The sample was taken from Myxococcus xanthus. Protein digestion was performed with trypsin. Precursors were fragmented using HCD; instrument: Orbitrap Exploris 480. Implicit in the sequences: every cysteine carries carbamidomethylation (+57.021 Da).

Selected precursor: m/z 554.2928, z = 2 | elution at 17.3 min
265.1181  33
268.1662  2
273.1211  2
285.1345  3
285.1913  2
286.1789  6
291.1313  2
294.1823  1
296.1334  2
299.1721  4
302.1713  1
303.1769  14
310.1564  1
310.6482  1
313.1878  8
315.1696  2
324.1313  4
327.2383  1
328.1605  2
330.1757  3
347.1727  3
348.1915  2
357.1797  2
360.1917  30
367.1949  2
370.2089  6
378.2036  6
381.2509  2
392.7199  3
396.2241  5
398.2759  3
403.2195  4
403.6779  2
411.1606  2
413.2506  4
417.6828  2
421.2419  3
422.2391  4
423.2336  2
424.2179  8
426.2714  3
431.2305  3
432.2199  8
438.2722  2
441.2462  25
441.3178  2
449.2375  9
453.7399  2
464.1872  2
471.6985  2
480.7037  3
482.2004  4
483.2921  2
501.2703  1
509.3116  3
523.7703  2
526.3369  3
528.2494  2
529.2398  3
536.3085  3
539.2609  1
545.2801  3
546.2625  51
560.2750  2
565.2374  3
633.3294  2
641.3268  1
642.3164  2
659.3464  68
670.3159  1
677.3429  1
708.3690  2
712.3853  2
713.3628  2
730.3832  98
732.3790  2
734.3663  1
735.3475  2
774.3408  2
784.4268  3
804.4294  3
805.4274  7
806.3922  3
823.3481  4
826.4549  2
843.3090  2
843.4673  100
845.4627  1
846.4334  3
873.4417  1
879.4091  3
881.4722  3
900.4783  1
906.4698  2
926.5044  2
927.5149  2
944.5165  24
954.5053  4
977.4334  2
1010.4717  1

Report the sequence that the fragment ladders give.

Precursor m/z = 554.2928, charge = 2+, neutral mass = 1106.571 Da.

y series from the C-terminal end, starting value H2O + H+ (19.018):
y 303.1769: +284.1591 = a gap consistent with Q + R
y 432.2199: +129.0430 = E
y 546.2625: +114.0426 = N
y 659.3464: +113.0839 = L/I
y 730.3832: +71.0368 = A
y 843.4673: +113.0841 = L/I
y 944.5165: +101.0492 = T
Taking the last y ion from MH+ leaves 163.06 = Y

b ladder, read from the N-terminal end, beginning with a proton (1.007):
b2 265.1181: +264.1108 = a gap consistent with T + Y
b3 378.2036: +113.0855 = L/I
b4 449.2375: +71.0339 = A

These steps get as far as YTLALNE[284.1591 Da], leaving the gaps open. Leu and Ile weigh the same, so both are written L.

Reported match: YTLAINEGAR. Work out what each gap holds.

GAR weighs 284.160, for the gap of 284.1591.
Total: 1106.572 Da calculated, 1106.571 Da from the precursor.

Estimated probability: 0.99
What each peak is: 303.1769 is y3, 432.2199 is y4, 546.2625 is y5, 659.3464 is y6, 330.1757 is y6^2, 730.3832 is y7, 843.4673 is y8, 422.2391 is y8^2, 944.5165 is y9, 265.1181 is b2, 378.2036 is b3, 449.2375 is b4, 528.2494 is y5-H2O, 529.2398 is y5-NH3, 642.3164 is y6-NH3, 713.3628 is y7-NH3, 357.1797 is y7-NH3^2, 926.5044 is y9-H2O, 360.1917 is b3-H2O, 431.2305 is b4-H2O, 421.2419 is a4, 299.1721 is internal AIN, 927.5149 is y9-H2O+i